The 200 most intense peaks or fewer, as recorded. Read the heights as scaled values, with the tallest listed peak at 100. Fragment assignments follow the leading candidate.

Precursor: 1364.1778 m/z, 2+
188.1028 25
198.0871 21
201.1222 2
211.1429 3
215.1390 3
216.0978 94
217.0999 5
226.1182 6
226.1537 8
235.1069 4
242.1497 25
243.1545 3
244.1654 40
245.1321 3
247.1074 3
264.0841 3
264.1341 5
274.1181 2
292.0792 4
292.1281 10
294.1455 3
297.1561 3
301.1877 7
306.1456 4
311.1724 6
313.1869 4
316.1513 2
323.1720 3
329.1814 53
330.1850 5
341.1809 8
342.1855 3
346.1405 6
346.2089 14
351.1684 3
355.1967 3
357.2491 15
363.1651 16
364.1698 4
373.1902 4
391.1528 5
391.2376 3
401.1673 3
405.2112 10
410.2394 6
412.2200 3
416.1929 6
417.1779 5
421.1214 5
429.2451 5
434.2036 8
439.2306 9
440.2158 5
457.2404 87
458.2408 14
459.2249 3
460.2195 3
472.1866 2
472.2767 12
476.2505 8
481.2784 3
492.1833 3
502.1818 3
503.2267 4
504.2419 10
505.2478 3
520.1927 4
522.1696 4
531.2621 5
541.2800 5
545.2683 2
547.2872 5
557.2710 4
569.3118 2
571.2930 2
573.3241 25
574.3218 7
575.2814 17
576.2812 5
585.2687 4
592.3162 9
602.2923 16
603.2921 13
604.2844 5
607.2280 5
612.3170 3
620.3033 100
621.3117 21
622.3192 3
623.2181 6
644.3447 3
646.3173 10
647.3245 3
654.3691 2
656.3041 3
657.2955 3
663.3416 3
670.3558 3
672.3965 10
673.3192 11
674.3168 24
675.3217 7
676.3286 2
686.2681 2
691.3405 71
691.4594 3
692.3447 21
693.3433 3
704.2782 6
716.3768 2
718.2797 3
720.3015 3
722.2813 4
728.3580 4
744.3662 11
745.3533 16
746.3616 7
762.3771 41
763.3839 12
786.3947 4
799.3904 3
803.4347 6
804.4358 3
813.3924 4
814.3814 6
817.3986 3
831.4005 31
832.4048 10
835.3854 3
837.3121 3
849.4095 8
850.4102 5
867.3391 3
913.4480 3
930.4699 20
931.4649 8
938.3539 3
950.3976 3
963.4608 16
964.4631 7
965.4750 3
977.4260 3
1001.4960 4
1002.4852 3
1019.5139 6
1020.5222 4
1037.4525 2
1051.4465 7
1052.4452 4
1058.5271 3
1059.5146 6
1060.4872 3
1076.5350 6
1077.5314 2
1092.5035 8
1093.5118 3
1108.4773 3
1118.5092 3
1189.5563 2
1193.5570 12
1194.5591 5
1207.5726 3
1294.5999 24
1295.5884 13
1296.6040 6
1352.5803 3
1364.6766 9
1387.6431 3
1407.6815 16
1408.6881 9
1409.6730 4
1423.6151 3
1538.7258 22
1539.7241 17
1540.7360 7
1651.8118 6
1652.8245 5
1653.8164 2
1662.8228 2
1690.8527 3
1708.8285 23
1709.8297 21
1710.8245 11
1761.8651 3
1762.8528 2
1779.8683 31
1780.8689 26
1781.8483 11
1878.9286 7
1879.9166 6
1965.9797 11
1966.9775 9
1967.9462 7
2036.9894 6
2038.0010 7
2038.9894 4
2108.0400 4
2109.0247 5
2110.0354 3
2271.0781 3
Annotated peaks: y2 (244.1654) | y3 (357.2491) | y4 (472.2767) | y5 (573.3241) | y6 (672.3965) | y7 (803.4347) | y8 (963.4608) | y9 (1092.5035) | y10 (1193.5570) | y11 (1294.5999) | y12 (1407.6815) | y13 (1538.7258) | y14 (1651.8118) | y15 (1708.8285) | y16 (1779.8683) | y17 (1878.9286) | y18 (1965.9797) | y19 (2036.9894) | y20 (2108.0400) | b2 (216.0978) | b3 (329.1814) | b4 (457.2404) | b5 (620.3033) | b6 (691.3405) | b7 (762.3771) | b8 (849.4095) | b10 (1019.5139) | b11 (1076.5350) | y2-H2O (226.1537) | y14-H2O++ (817.3986) | y16-H2O (1761.8651) | b2-H2O (198.0871) | b3-H2O (311.1724) | b4-H2O (439.2306) | b4-NH3 (440.2158) | b5-H2O (602.2923) | b6-NH3 (674.3168) | b7-H2O (744.3662) | b7-NH3 (745.3533) | b8-H2O (831.4005) | b9-H2O (930.4699) | b10-H2O (1001.4960) | b10-NH3 (1002.4852) | b11-H2O (1058.5271) | b11-NH3 (1059.5146) | a2 (188.1028) | a3 (301.1877) | a4 (429.2451) | a6 (663.3416) | internal VT (201.1222) | internal LP (211.1429) | internal IT (215.1390) | internal YA (235.1069) | internal LQ (242.1497) | internal LM (245.1321) | internal C[+57.0215]M-CO (264.0841) | internal QY-CO (264.1341) | internal C[+57.0215]M (292.0792) | internal QY (292.1281) | internal YAA (306.1456) | internal ALQ (313.1869) | internal VTD (316.1513) | internal QYA (363.1651) | internal AGLM (373.1902) | internal LQY (405.2112) | internal EC[+57.0215]M (421.1214) | internal QYAA (434.2036) | internal ALQY (476.2505) | internal EC[+57.0215]MV (520.1927) | internal TEC[+57.0215]M (522.1696) | b2 13C (217.0999) | internal LQ 13C (243.1545) | b3 13C (330.1850) | internal QYA 13C (364.1698) | b4 13C (458.2408) | b5 13C (621.3117) | b5 13C2 (622.3192) | b6-NH3 13C (675.3217) | b6-NH3 13C2 (676.3286) | b6 13C (692.3447) | b6 13C2 (693.3433) | b7-NH3 13C (746.3616) | b7 13C (763.3839) | y7 13C (804.4358) | b8-H2O 13C (832.4048) | b8 13C (850.4102) | b9-H2O 13C (931.4649) | y8 13C (964.4631) | y8 13C2 (965.4750) | b10 13C (1020.5222) | b11 13C (1077.5314) | y9 13C (1093.5118) | y10 13C (1194.5591) | y12 13C (1408.6881) | y13 13C (1539.7241) | y13 13C2 (1540.7360) | y14 13C (1652.8245) | y14 13C2 (1653.8164) | y15 13C (1709.8297) | y15 13C2 (1710.8245) | y16 13C (1780.8689) | y17 13C (1879.9166) | y18 13C (1966.9775) | y19 13C (2038.0010) | y19 13C2 (2038.9894)
Proposed peptides:
1. [+57.0215]-SALQYAASVAGLMITTEC[+57.0215]MVTDLPK, probability 0.75
2. other, probability 0.25

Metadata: The sample comes from Escherichia coli. For digestion, trypsin was used. Fragmentation was carried out by HCD, with Q Exactive as the instrument.